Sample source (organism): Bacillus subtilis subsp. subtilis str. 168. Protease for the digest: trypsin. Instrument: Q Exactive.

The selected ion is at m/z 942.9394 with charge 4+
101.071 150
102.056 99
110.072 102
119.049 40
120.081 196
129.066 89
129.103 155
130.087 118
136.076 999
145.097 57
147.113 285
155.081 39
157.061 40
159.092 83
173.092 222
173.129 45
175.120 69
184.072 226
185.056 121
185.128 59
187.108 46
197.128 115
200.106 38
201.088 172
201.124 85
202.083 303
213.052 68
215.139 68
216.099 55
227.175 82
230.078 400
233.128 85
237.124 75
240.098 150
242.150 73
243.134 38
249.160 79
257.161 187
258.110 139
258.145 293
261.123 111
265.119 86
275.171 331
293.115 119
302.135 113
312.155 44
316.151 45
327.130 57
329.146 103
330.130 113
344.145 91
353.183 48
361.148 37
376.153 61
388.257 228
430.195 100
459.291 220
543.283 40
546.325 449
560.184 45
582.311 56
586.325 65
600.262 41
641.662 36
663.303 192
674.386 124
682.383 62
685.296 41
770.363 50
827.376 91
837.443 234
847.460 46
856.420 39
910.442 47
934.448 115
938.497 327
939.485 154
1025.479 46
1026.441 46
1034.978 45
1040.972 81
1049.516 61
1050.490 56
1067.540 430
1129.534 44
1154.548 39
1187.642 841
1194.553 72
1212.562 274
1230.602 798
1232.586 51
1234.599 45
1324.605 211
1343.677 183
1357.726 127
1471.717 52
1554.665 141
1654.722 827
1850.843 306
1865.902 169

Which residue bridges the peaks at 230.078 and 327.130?
The match is proline (P): gap 97.052, residue mass 97.053.

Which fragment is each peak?
  147.113 y1+ +K
  275.171 y2+ +Q
  388.257 y3+ +I
  459.291 y4+ +A
  546.325 y5+ +S
  674.386 y6+ +Q
  837.443 y7+ +Y
  938.497 y8+ +T
  1067.540 y9+ +E
  1230.602 y10+ +Y
  1343.677 y11+ +L
  230.078 b2+ +ND
  327.130 b3+ +P
  910.442 b8+
  1025.479 b9+ +N(deam)
  1324.605 b12+ +GEI
  1554.665 b14+ +DD
  827.376 b15++ +V
  129.103 y1-H2O+
  130.087 y1-NH3+
  257.161 y2-H2O+
  258.145 y2-NH3+
  1049.516 y9-H2O+
  213.052 b2-NH3+
  202.083 a2+
  145.097 internal-TA-CO
  155.081 internal-TA-H2O
  173.092 internal-TA
  185.128 internal-AL
  197.128 internal-IT-H2O
  201.088 internal-AE
  215.139 internal-IT
  216.099 internal-QS
  233.128 internal-PY-CO
  237.124 internal-TY-CO
  240.098 internal-EQ-H2O
  242.150 internal-QL
  243.134 internal-EI
  258.110 internal-EQ
  261.123 internal-PY
  265.119 internal-TY
  293.115 internal-YE
  302.135 internal-TAE
  329.146 internal-AEQ
  330.130 internal-DDV
  344.145 internal-IDD
  376.153 internal-DPY
  430.195 internal-TAEQ
  101.071 Imm-Q
  102.056 Imm-E
  110.072 Imm-H
  136.076 Imm-Y

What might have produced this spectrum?
NDPYALHVN(deam)GEIDDVDDITAEQLYETYQSAIQK
Confidence: 98%

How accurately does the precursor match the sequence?
From the calculated m/z, 942.9404, an error of -1.1 ppm follows.

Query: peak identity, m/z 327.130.
m/z 327.130, ion b3+, the first 3 residues (NDP), charge 1+.

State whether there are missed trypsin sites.
No site was missed.